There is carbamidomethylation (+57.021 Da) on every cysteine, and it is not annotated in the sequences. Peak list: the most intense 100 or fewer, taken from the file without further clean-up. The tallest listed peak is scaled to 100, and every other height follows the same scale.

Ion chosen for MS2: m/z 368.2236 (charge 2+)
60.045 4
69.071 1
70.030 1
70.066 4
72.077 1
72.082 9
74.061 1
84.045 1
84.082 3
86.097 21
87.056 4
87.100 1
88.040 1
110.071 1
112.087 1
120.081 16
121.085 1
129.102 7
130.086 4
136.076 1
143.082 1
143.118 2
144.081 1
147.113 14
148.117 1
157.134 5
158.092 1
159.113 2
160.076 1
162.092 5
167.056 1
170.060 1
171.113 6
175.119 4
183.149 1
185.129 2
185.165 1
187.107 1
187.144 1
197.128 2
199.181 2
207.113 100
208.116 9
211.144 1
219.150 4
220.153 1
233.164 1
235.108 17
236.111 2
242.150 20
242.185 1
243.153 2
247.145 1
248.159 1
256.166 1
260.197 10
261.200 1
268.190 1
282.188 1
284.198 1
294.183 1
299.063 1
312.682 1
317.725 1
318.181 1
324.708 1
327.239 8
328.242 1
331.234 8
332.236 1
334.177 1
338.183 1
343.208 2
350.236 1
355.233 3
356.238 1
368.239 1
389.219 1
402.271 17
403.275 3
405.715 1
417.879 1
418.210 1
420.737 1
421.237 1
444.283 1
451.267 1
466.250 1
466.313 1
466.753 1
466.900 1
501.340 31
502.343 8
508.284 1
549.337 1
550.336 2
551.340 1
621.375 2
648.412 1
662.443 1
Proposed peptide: SFVAAIK (confidence 99%)
Chemical formula: C35H58N8O9; Theoretical neutral mass: 734.4327 Da; Mass error: -0.0 ppm; Cleavages seen: 6 of 6; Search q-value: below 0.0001; Protein match: Signal recognition particle protein (ffh, Q0RDP1); Species: Frankia alni; Neutral mass: 734.433 Da; Order taken from the database: none
Marked peaks:
ion	m/z
a2+	207.11
y5+	501.34
imm L/I	86.10
int VAA	242.15
y4+	402.27
b2+	235.11
imm F	120.08
y1+	147.11
y2+	260.20
imm V	72.08
a2+ isotope	208.12
y3+	331.23
y5+ isotope	502.34
y1-H2O+	129.10
int VA	171.11
int AI-CO	157.13
a1+	60.05
y1-NH3+	130.09
int FV-CO	219.15
y4+ isotope	403.28
imm K-NH3	84.08
int VAAI	355.23
int AI	185.13
int VA-CO	143.12
int VAA isotope	243.15
b2+ isotope	236.11
y6+	648.41
int AAI	256.17
int FV	247.15
imm F isotope	121.09
y2-H2O+	242.19
int FVAA	389.22
b3+	334.18
imm L/I isotope	87.10
y2+ isotope	261.20
y3+ isotope	332.24
y6++	324.71
y1+ isotope	148.12
int AA	143.08
int VAAI isotope	356.24
int FVA	318.18
int FV-CO isotope	220.15

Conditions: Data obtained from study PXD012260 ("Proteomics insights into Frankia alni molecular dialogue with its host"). The sample derives from Frankia alni ACN14a. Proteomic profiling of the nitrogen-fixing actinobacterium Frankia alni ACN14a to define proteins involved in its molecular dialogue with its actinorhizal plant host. Sample details: strain: ACN14a. The protease used was trypsin. Recorded on Q Exactive.